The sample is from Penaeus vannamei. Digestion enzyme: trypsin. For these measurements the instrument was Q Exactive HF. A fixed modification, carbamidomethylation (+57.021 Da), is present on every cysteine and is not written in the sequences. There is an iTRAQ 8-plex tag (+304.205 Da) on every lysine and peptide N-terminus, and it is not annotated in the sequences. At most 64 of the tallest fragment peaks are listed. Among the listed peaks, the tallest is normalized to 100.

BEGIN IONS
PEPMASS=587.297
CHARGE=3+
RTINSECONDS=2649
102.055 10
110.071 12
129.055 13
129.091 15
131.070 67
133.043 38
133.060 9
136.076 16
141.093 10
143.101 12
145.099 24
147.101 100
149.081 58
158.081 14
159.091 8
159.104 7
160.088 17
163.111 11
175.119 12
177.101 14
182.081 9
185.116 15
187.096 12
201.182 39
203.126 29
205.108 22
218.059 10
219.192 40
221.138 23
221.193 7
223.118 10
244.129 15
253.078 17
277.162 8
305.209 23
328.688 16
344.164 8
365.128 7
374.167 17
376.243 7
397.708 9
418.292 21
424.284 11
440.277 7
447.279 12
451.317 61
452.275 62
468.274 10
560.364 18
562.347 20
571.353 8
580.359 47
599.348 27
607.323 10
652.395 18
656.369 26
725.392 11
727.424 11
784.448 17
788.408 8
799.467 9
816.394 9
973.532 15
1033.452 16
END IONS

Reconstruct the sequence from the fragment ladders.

For precursor m/z 587.297 and charge 3+: neutral mass 1758.869 Da.

From a start of water plus a proton (19.018), the y ions read from the C-terminal end:
y1 451.317: +432.299 = K(+304.21)
y2 580.359: +129.042 = E
y3 727.424: +147.065 = F
y4 784.448: +57.024 = G
Delta (MH+ - last y): 975.43 = residues not identified by this step

For the b series, read from the N-terminus and start from a proton (1.007):
b1 452.275: +451.268 = F with the terminal +304.21
b2 599.348: +147.073 = F
b3 656.369: +57.021 = G
b4 816.394: +160.025 = C(+57.02)
b6 1033.452: +217.058 = a mass that would fit C(+57.02) + G
Remaining mass between the last b ion and MH+ - H2O: 708.41 = residues not identified by this step

Joining the ladders at b 816.394 and y 784.448: 160.04 = C(+57.02)

The peptide comes out as FFGCCGFEK, calculated mass 1758.868 Da.

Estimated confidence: very strong, 99%
Peak labels: immonium E at 102.055, immonium C(cam) at 133.043, FGC internal at 365.128, a1 at 424.284, y1 at 451.317, b1 at 452.275, y2-H2O at 562.347, a2 at 571.353, y2 at 580.359, b2 at 599.348, b3 at 656.369, y3 at 727.424, y4 at 784.448, a4 at 788.408, b4 at 816.394, b6 at 1033.452